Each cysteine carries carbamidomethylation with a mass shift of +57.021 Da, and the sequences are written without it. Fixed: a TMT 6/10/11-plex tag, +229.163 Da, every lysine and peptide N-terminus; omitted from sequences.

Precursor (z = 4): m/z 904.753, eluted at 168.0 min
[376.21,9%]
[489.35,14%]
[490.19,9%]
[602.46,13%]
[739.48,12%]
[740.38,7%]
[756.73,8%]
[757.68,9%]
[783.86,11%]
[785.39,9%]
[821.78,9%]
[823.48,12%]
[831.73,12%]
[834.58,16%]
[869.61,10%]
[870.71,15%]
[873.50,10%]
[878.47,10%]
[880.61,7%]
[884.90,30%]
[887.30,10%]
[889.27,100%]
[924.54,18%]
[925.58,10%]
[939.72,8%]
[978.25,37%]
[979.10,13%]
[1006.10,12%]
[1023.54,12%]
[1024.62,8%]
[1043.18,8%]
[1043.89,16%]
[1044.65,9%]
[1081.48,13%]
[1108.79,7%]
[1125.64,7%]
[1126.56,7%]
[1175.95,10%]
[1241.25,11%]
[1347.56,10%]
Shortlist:
* M[+15.9949]ITEGGVSINHQQVTNPESVLIVGQHILK [0.90]
Calculated monoisotopic mass: 3614.9860 Da; Cleavages seen: 9 of 28; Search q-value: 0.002; Protein's organism: Homo sapiens; Order taken from the database: M1-Q12, Q13-V14, T15-N16, P17-I22, G24-Q25
Explained peaks: 376.21 -> y1; 489.35 -> y2; 602.46 -> y3; 739.48 -> y4; 924.54 -> y6; 1023.54 -> y7; 831.73 -> y13++; 756.73 -> b12++; 870.71 -> b14++; 978.25 -> b16++; 1125.64 -> b19-H2O++; 740.38 -> y4 isotope; 925.58 -> y6 isotope; 1024.62 -> y7 isotope

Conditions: The analysed material came from Homo sapiens. Conditions of this sample: run type: fraction series; strain: Jurkat; material: cells; health: T-cell acute lymphoblastic leukemia cell line; time: 4 hours; tmt channels: vehicle (DMSO) x3, ALV1 1 µM, ALV2 1 µM; fraction: 6. Protein cleavage by trypsin. Mass spectrometer Orbitrap Fusion Lumos, fragmentation CID. The fragment scans are low resolution (about ±0.5 m/z).